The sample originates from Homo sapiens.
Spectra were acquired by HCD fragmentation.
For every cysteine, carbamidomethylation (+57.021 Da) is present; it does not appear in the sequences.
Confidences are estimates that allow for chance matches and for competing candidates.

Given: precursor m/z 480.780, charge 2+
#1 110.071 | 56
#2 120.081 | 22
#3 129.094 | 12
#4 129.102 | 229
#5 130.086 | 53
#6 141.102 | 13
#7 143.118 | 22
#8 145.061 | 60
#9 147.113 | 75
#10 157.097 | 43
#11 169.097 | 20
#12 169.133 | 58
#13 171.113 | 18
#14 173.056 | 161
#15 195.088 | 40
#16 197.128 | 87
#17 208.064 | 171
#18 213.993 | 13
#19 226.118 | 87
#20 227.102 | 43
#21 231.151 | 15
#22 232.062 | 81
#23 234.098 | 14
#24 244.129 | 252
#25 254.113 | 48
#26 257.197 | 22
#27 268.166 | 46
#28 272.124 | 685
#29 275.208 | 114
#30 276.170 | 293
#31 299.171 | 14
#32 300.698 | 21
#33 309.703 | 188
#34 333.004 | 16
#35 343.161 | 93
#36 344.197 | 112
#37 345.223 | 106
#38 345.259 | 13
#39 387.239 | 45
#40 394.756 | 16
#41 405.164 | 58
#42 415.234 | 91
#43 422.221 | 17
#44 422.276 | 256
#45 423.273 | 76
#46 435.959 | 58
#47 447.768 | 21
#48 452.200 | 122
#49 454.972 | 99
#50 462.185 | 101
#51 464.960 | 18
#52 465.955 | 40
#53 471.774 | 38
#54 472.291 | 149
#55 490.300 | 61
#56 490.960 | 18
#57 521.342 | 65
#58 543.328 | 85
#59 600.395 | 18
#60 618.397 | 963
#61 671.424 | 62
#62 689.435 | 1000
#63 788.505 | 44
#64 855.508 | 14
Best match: DGVAPVFKK
Confidence: very strong, 99%
From protein: WW domain-binding protein 4 (WBP4, O75554); Residues: 350-358; Protein's organism: Homo sapiens; Order not shown by the fragments: D1-G2
Annotated peaks: 147.11 is y1, 275.21 is y2, 422.28 is y3, 521.34 is y4, 618.40 is y5, 309.70 is y5^2, 689.44 is y6, 345.22 is y6^2, 788.51 is y7, 394.76 is y7^2, 173.06 is b2, 272.12 is b3, 343.16 is b4, 129.10 is y1-18, 130.09 is y1-17, 257.20 is y2-18, 254.11 is b3-18, 145.06 is a2, 244.13 is a3, 471.77 is p-18^2, 141.10 is int AP-28, 143.12 is int VA-28, 157.10 is int GV, 169.10 is int AP, 169.13 is int PV-28, 171.11 is int VA, 197.13 is int PV, 268.17 is int VAP, 276.17 is int FK, 344.20 is int PVF, 415.23 is int APVF, 472.29 is int PVFK, 120.08 is F immonium